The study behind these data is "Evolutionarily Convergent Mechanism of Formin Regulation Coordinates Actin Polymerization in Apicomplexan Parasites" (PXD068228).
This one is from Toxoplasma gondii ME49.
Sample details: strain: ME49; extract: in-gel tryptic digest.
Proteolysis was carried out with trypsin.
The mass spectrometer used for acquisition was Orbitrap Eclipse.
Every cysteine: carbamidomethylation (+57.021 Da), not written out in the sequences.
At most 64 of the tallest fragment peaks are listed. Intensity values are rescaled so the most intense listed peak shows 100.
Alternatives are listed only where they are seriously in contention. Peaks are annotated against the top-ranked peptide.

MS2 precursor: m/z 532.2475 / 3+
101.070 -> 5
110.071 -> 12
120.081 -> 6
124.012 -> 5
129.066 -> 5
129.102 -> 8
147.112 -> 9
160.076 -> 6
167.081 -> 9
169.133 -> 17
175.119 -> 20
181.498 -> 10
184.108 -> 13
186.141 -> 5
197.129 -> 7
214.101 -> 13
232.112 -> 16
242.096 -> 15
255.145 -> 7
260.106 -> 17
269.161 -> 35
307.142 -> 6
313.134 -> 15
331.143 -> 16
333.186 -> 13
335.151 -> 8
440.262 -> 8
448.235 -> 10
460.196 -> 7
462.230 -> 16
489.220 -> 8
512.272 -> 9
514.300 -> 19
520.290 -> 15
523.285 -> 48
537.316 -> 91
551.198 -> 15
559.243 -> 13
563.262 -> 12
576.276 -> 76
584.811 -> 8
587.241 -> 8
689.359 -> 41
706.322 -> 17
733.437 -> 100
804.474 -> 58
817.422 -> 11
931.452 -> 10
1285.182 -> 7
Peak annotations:
- 175.119: y1
- 333.186: y3
- 462.230: y4
- 576.276: y5
- 689.359: y6
- 817.422: y7
- 931.452: y8
- 551.198: b5
- 559.243: y5-NH3
- 101.070: immonium Q
Proposed peptide: AAM[Oxidation]CTLNQLNEGTR
Confidence: 99%
Elemental formula: C62H107N21O24S2
Error: -2.0 ppm
Bond coverage: 8 of 13
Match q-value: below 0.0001
Protein match: 2-oxoglutarate dehydrogenase, mitochondrial (TGME49_244200, S8F732)
Stretches of unproven order: A1-T5, G12-T13
Another precursor seems to contribute: QMAPVPPAPR [z=2] - b2 260.106, b3 331.143, y4 440.262, y5 537.316, y7 733.437, y8 804.474